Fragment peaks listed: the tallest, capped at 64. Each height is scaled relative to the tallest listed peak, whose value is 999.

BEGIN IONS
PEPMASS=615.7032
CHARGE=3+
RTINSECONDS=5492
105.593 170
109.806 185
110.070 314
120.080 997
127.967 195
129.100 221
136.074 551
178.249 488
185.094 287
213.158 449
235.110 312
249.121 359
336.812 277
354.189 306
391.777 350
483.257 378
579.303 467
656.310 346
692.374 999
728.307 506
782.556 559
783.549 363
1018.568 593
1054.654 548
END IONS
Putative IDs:
1. HNVIDLVGNTPLIALKK	60%
Observed mass: 1844.088 Da
Matched peaks: 110.070 imm. H | 391.777 y7(2+) | 692.374 b6 | 782.556 y7 | 1054.654 y10

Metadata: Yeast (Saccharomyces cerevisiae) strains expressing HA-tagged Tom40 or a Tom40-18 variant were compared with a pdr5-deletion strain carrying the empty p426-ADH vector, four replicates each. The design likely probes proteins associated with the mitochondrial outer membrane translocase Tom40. The protein sample was treated with trypsin for digestion. For these spectra the fragmentation method was HCD.